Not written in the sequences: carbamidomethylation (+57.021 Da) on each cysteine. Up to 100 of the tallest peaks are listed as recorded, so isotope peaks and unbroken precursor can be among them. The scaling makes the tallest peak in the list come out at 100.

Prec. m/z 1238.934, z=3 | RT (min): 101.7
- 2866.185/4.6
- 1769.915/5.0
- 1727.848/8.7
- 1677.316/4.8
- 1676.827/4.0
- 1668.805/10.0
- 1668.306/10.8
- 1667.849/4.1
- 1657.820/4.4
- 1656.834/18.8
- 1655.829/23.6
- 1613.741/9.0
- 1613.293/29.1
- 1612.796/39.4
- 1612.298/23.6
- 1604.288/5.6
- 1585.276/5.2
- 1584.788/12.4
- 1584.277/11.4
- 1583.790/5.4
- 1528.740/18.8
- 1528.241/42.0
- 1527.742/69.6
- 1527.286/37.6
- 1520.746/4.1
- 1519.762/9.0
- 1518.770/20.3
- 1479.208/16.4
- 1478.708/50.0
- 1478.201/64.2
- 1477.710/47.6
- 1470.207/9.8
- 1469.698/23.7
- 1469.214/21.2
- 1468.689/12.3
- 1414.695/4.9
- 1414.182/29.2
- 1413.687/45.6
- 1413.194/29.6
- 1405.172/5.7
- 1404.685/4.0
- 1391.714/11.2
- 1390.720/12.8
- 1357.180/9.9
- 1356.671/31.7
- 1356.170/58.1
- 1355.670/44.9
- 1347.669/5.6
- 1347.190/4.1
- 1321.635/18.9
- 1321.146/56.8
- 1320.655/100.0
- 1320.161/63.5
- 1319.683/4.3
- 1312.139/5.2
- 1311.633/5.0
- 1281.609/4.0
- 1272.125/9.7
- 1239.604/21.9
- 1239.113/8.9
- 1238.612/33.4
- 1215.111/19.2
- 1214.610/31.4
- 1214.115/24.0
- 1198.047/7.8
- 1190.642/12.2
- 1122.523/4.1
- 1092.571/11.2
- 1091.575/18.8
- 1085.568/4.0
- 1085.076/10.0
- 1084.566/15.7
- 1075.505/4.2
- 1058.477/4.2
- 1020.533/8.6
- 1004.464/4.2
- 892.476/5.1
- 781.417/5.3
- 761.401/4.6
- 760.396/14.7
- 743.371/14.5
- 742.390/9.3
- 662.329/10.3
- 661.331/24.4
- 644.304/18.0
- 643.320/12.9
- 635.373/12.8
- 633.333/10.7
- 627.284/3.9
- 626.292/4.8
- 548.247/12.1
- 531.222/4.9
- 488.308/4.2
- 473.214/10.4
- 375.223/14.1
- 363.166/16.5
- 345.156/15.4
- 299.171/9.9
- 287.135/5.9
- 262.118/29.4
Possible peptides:
#1 NFTQGLVEDAPDGSDASQLLHQAEVAQQEFLEVK with an M+1 precursor (90%)
Chemical formula: C161H249N43O58
Calculated monoisotopic mass: 3712.7857 Da
Cleavages seen: 22 of 33
Organism: Homo sapiens
Neutral mass: 3713.780 Da (M+1 peak)
Order taken from the database: N1-F2, P11-D12, G13-D15, A16-L20, Q28-E29, E32-K34
Fragment ions: 1320.66 [y24^2+ isotope]; 1478.20 [y27^2+ isotope]; 1320.16 [y24^2+]; 1356.17 [y25^2+ isotope]; 1321.15 [y24^2+ 2nd isotope]; 1478.71 [y27^2+ 2nd isotope]; 1477.71 [y27^2+]; 1413.69 [y26^2+ isotope]; 1355.67 [y25^2+]; 1612.80 [y30^2+ isotope]; 1356.67 [y25^2+ 2nd isotope]; 1214.61 [y22^2+ isotope]; 1413.19 [y26^2+]; 262.12 [b2]; 1414.18 [y26^2+ 2nd isotope]; 1613.29 [y30^2+ 2nd isotope]; 661.33 [b6]; 1214.12 [y22^2+]; 1655.83 [y14]; 1612.30 [y30^2+]; 1469.21 [y27-NH3^2+]; 1518.77 [y13]; 1215.11 [y22^2+ 2nd isotope]; 1091.58 [y9]; 1656.83 [y14 isotope]; 644.30 [b6-NH3]; 363.17 [b3]; 1479.21 [y27^2+ 3rd isotope]; 1084.57 [y19^2+]; 345.16 [b3-H2O]; 760.40 [b7]; 743.37 [b7-NH3]; 375.22 [y3]; 643.32 [b6-H2O]; 635.37 [y5]; 1390.72 [y12]; 1468.69 [y27-H2O^2+]; 1190.64 [y10]; 548.25 [b5]; 1092.57 [y9 isotope]; 1391.71 [y12 isotope]; 633.33 [a6]; 473.21 [b4-H2O]; 662.33 [b6 isotope]; 1085.08 [y19^2+ isotope]; 299.17 [internal QGL]; 1357.18 [y25^2+ 3rd isotope]; 742.39 [b7-H2O]; 1519.76 [y13 isotope]; 1613.74 [b30^2+]; 1020.53 [y8]; 1198.05 [b23^2+]; 287.14 [internal TQG]; 1583.79 [y29^2+]; 1312.14 [y24-NH3^2+ isotope]; 892.48 [y7]; 1311.63 [y24-NH3^2+]; 531.22 [b5-NH3]; 1414.70 [y26^2+ 3rd isotope]; 761.40 [b7 isotope]; 1319.68 [y11]; 1004.46 [b9]; 1075.51 [b10]; 488.31 [y4]; 1058.48 [b10-NH3]; 1404.69 [y26-NH3^2+]

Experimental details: The sample was prepared from Homo sapiens. Conditions of this sample: material: lung tissue; clinical group: lung adenocarcinoma tumor; method: nanoLC-MS/MS, Q Exactive Plus, data-dependent, label-free. The sample was digested using trypsin. Frag. method: HCD.